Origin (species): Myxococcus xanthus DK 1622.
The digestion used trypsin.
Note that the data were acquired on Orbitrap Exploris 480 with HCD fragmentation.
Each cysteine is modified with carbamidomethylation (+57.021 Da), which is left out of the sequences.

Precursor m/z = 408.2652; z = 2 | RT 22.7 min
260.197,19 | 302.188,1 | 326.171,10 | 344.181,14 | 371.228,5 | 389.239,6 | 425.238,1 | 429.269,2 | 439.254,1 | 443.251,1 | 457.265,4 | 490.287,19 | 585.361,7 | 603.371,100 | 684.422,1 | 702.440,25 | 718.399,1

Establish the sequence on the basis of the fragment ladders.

A neutral mass of 814.516 Da follows from the precursor at m/z 408.2652 with charge 2+.

With water plus a proton (19.018) as the starting point, the y ladder from the C-terminus reads:
y2 260.197: +241.179 = possibly K + L/I
y3 389.239: +129.042 = E
y4 490.287: +101.048 = T
y5 603.371: +113.084 = L/I
y6 702.440: +99.069 = V
Delta (MH+ - last y): 113.08 = L/I

Together the steps give LVLTE{241.179}, with each open stretch written as its mass. Mass does not tell L from I, so L stands for either.

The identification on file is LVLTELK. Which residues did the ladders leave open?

241.179 = LK (calculated 241.179)
The peptide's calculated mass is 814.516 Da.

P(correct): 0.99
Fragment annotation:
603.371 → y5
702.440 → y6
260.197 → y2
490.287 → y4
344.181 → internal LTE
326.171 → internal LTE-H2O
585.361 → y5-H2O
389.239 → y3
371.228 → y3-H2O
457.265 → internal LTEL
443.251 → internal VLTE
302.188 → y5(2+)
684.422 → y6-H2O